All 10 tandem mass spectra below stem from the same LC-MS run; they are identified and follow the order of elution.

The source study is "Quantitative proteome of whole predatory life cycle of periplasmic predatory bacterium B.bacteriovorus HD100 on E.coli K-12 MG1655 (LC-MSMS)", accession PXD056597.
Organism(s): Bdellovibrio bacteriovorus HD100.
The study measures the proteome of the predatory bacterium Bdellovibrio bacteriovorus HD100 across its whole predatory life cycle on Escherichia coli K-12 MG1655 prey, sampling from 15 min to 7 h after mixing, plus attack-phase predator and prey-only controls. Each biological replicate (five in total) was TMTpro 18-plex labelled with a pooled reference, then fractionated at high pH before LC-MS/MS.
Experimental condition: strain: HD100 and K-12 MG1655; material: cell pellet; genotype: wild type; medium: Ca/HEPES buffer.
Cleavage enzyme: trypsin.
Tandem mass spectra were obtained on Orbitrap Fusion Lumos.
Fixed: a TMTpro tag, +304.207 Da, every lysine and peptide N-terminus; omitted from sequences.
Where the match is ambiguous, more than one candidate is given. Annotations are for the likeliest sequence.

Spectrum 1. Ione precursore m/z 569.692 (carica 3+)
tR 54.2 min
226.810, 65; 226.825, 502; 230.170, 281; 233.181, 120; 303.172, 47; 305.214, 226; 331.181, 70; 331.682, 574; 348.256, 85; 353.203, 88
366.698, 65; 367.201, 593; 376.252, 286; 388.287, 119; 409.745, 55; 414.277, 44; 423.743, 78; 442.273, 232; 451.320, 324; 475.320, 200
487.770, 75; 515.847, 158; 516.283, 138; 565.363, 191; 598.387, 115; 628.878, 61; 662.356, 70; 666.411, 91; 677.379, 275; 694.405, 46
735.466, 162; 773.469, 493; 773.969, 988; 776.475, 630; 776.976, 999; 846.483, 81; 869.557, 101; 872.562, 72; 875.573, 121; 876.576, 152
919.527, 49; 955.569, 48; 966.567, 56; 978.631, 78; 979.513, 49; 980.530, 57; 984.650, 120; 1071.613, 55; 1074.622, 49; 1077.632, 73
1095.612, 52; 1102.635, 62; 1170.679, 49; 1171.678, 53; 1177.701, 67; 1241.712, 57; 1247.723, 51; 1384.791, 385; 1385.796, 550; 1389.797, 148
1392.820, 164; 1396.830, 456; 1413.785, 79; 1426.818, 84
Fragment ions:
intact tag: 305.214
a(1): 348.256
b(1): 376.252
y(1): 451.320
b(2): 475.320
y(3) 2+: 515.847
y(2): 598.387
b(6) 2+: 628.878
y(6) 2+: 666.411
b(4): 677.379
Top candidate: AVSDKFK (high)
Calculated mass: 1706.0548 Da | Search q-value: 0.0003 | Taxon: Bdellovibrio bacteriovorus | Observed mass: 1706.054 Da | Order taken from the database: S3-D4

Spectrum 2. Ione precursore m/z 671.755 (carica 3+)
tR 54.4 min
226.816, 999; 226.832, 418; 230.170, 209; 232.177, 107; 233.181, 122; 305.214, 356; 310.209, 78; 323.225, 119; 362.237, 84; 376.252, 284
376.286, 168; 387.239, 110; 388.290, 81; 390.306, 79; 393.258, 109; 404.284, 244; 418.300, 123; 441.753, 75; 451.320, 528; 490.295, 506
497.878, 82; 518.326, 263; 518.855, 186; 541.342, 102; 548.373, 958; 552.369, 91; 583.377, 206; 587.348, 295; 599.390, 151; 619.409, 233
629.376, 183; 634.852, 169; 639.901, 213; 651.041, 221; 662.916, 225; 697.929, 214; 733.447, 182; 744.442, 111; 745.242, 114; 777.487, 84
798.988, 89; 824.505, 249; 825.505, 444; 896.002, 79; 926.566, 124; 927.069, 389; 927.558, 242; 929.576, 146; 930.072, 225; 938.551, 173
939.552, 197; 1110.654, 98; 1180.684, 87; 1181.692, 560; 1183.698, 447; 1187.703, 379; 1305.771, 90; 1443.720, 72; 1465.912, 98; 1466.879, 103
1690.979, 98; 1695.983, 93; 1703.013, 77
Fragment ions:
intact tag: 305.214
y(3) 2+: 310.209
a(1): 390.306
b(1): 418.300
y(1): 451.320
b(4) 2+: 518.855
y(2): 548.373
b(5) 2+: 583.377
y(3): 619.409
b(8) 2+: 697.929
b(9) 2+: 733.447
y(5): 777.487
Top candidate: IKSVEASAAPK (very high)
Calculated mass: 2012.2452 Da | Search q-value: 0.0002 | Taxon: Bdellovibrio bacteriovorus | Observed mass: 2012.243 Da | Order taken from the database: K2-V4, S7-A8

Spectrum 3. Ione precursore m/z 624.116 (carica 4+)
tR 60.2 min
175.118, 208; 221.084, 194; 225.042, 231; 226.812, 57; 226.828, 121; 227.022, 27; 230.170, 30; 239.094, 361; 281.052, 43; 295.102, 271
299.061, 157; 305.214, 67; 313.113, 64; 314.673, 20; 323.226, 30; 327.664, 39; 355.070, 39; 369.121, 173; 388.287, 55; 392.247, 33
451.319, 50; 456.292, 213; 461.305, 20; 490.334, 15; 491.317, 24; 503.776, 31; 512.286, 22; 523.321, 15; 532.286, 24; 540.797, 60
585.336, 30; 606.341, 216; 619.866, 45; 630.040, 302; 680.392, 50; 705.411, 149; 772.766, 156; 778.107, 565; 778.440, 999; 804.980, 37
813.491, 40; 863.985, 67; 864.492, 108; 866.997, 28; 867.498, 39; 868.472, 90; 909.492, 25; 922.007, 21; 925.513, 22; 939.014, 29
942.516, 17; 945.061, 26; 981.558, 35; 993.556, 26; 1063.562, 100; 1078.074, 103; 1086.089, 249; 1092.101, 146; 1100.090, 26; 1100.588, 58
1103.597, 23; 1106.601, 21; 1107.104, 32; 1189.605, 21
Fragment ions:
y(1): 175.118
intact tag: 305.214
b(1): 392.247
y(4): 456.292
b(2): 491.317
y(10)-NH3 2+: 503.776
y(10) 2+: 512.286
y(11)-NH3 2+: 532.286
y(11) 2+: 540.797
y(5): 585.336
b(3): 606.341
p-NH3 4+: 619.866
y(15) 3+: 630.040
b(4): 705.411
y(13)-NH3 2+: 804.980
y(13) 2+: 813.491
b(5): 868.472
y(9)-NH3: 909.492
b(6): 981.558
y(16)-NH3 2+: 993.556
y(11)-NH3: 1063.562
Top candidate: SVDVYLKGPGAGREPAIR (very high)
Calculated mass: 2492.4360 Da | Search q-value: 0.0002 | Taxon: Bdellovibrio bacteriovorus | Observed mass: 2492.435 Da | Order taken from the database: P9-R13, P15-I17

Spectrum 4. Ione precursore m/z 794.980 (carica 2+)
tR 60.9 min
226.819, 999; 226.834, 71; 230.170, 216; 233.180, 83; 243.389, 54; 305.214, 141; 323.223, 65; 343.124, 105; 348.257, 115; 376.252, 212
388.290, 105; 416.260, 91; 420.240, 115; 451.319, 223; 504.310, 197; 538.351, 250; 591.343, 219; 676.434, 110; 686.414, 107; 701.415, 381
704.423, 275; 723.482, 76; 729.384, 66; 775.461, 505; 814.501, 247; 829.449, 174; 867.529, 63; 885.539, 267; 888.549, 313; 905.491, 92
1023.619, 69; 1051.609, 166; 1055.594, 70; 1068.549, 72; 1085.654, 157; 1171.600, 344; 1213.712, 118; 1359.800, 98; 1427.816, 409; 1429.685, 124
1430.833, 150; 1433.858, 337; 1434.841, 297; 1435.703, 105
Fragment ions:
intact tag: 305.214
a(1): 348.257
b(1): 376.252
y(1): 451.319
b(2): 504.310
y(2): 538.351
b(3): 591.343
a(4): 676.434
b(4)-H2O: 686.414
y(3): 701.415
b(4): 704.423
b(5): 775.461
y(4): 814.501
y(5)-H2O: 867.529
y(5): 885.539
b(6): 888.549
a(7): 1023.619
b(7): 1051.609
y(7): 1085.654
y(8): 1213.712
Top candidate: AQSIAIYSK (very high)
Calculated mass: 1587.9481 Da | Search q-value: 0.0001 | Taxon: Bdellovibrio bacteriovorus | Observed mass: 1587.945 Da | Order taken from the database: none

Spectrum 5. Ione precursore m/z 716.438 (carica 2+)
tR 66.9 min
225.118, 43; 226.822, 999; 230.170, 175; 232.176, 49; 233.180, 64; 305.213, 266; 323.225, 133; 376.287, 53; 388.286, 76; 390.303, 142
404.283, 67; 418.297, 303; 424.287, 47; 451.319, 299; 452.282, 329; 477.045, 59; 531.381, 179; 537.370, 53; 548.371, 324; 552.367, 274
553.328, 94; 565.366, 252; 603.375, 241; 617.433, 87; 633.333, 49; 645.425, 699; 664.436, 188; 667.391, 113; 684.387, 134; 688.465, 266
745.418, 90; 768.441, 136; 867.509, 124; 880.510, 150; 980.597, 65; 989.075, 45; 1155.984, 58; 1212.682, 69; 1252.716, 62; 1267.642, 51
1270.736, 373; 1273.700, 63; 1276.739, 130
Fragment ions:
intact tag: 305.213
a(1): 424.287
y(1): 451.319
b(1): 452.282
a(2): 537.370
y(2): 552.367
b(2): 565.366
b(3): 664.436
y(3): 667.391
y(4): 768.441
y(5): 867.509
b(5): 880.510
y(6): 980.597
Top candidate: FIVTDTK (very high)
Calculated mass: 1430.8630 Da | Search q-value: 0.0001 | Taxon: Bdellovibrio bacteriovorus | Observed mass: 1430.861 Da | Order taken from the database: none

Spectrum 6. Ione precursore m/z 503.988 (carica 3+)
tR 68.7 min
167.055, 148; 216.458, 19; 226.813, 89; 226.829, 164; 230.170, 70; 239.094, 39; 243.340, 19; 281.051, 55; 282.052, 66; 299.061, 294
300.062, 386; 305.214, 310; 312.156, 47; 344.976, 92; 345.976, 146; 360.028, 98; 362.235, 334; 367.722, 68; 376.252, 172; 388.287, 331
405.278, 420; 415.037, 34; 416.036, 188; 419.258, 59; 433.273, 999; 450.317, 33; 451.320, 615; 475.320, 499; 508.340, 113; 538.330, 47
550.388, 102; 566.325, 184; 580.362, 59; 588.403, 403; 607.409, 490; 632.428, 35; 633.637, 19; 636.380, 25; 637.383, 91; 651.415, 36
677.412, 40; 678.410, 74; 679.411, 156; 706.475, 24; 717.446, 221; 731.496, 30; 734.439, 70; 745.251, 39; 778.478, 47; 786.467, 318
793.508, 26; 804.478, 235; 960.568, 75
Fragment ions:
intact tag: 305.214
b(1): 376.252
y(1): 451.320
b(2): 475.320
y(2): 550.388
b(3): 588.403
y(3): 607.409
y(4): 706.475
b(4): 717.446
b(5)-H2O: 786.467
y(5): 793.508
b(5): 804.478
b(7): 960.568
Top candidate: AVLESVGVK (very high)
Calculated mass: 1508.9423 Da | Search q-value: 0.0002 | Taxon: Bdellovibrio bacteriovorus | Observed mass: 1508.942 Da | Order taken from the database: none

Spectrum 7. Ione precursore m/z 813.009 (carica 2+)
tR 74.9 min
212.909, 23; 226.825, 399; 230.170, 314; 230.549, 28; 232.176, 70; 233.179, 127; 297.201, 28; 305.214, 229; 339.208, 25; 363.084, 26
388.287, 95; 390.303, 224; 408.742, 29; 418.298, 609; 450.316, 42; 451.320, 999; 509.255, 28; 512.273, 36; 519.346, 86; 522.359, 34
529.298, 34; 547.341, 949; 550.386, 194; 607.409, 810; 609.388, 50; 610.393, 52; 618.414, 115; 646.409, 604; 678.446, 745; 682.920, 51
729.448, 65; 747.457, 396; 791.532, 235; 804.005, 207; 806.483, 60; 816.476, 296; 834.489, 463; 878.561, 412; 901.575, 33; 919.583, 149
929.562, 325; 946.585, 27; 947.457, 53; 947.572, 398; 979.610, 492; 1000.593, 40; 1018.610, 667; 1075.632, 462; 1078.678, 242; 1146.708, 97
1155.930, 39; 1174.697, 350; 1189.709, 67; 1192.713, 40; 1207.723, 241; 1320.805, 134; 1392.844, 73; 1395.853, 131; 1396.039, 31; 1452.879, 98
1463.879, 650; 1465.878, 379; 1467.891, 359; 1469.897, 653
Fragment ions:
intact tag: 305.214
a(1): 390.303
b(1): 418.298
y(1): 451.320
a(2): 519.346
b(2): 547.341
y(2): 550.386
y(3): 607.409
a(3): 618.414
b(3): 646.409
y(4): 678.446
b(4)-H2O: 729.448
b(4): 747.457
y(5): 791.532
p-H2O 2+: 804.005
b(5)-H2O: 816.476
b(5): 834.489
y(6): 878.561
a(6): 919.583
b(6)-H2O: 929.562
b(6): 947.572
y(7): 979.610
b(7)-H2O: 1000.593
b(7): 1018.610
b(8): 1075.632
y(8): 1078.678
a(9): 1146.708
b(9): 1174.697
y(9)-H2O: 1189.709
y(9): 1207.723
Top candidate: LEVTSLAGVK (very high)
Calculated mass: 1624.0057 Da | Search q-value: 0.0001 | Taxon: Bdellovibrio bacteriovorus | Observed mass: 1624.003 Da | Order taken from the database: none

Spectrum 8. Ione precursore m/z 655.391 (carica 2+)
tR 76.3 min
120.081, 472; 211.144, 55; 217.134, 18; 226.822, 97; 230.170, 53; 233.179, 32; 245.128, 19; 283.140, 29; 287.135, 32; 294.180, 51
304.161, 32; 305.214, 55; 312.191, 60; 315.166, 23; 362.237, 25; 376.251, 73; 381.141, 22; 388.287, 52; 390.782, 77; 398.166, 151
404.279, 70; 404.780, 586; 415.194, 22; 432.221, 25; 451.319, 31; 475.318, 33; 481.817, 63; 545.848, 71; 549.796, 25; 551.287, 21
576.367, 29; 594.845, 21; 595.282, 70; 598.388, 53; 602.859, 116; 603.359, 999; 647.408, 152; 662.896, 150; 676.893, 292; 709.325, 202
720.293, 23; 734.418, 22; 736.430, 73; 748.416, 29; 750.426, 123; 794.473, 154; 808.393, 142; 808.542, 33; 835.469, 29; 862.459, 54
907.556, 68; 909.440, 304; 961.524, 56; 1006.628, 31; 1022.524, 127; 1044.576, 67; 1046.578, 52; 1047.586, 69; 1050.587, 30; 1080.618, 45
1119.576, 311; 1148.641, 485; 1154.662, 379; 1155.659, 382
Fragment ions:
immonium F: 120.081
y(2)-NH3: 287.135
y(2): 304.161
intact tag: 305.214
b(1): 362.237
b(2): 475.318
b(3): 576.367
b(4): 647.408
y(6): 734.418
b(5): 794.473
y(7): 835.469
b(6): 907.556
b(7): 1006.628
Top candidate: GITAFIVER (high)
Calculated mass: 1308.7726 Da | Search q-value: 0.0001 | Taxon: Bdellovibrio bacteriovorus | Observed mass: 1308.767 Da | Order taken from the database: E8-R9
Apparently also in the isolation window: AKPGQDFFPLTVNYQER (4+), giving y(3) 432.221, y(4) 595.282, y(5) 709.325, y(6) 808.393, y(7) 909.440, y(8) 1022.524, y(9) 1119.576

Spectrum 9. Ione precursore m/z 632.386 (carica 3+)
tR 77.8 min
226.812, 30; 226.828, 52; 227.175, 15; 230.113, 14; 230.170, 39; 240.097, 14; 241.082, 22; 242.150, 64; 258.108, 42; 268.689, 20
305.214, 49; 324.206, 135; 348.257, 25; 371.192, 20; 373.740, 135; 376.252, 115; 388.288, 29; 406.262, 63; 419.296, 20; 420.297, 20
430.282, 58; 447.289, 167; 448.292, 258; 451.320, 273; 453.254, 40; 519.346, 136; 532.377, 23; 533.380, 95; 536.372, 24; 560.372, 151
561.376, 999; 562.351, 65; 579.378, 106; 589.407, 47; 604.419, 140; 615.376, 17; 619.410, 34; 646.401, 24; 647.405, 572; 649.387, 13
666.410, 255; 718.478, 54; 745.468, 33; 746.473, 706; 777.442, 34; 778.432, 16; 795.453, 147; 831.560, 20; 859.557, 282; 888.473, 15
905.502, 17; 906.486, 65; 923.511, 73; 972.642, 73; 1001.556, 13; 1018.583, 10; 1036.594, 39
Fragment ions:
int. IL: 227.175
int. QE-CO: 230.113
int. QE-H2O: 240.097
int. LQ: 242.150
int. QE: 258.108
intact tag: 305.214
int. LQE: 371.192
b(1): 406.262
y(1): 451.320
y(5)-H2O 2+: 453.254
b(2): 519.346
y(2)-NH3: 562.351
y(2): 579.378
a(3): 619.410
b(3): 647.405
y(3)-NH3: 649.387
y(3): 666.410
a(4): 718.478
b(4): 746.473
y(4)-H2O: 777.442
y(4)-NH3: 778.432
y(4): 795.453
a(5): 831.560
b(5): 859.557
y(5)-H2O: 905.502
y(5)-NH3: 906.486
y(5): 923.511
b(6): 972.642
y(6)-H2O: 1018.583
y(6): 1036.594
Top candidate: TLQVILQESQK (very high)
Calculated mass: 1894.1385 Da | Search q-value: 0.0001 | Taxon: Bdellovibrio bacteriovorus | Observed mass: 1894.136 Da | Order taken from the database: none

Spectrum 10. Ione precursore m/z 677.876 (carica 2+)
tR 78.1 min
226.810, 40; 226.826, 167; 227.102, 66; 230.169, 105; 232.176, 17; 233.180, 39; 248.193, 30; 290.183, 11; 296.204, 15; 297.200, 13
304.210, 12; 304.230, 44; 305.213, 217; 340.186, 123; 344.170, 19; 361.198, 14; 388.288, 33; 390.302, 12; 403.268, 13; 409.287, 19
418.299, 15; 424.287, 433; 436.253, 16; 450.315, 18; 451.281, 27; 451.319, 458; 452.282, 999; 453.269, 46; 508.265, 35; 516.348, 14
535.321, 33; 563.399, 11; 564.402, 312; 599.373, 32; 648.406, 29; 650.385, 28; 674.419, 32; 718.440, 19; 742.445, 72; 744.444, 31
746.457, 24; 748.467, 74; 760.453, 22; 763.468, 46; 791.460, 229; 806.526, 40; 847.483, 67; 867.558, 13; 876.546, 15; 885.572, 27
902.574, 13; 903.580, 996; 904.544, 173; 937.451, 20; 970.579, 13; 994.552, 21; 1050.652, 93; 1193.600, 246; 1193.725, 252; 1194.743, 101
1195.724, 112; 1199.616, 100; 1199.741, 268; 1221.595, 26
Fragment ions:
intact tag: 305.213
y(2)-NH3: 344.170
y(2): 361.198
a(1): 390.302
b(1): 418.299
y(3): 508.265
b(4): 718.440
b(5): 847.483
y(7): 937.451
b(6): 994.552
Top candidate: LNSVEFWR (high)
Calculated mass: 1353.7366 Da | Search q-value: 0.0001 | Taxon: Bdellovibrio bacteriovorus | Observed mass: 1353.737 Da | Order taken from the database: N2-V4, W7-R8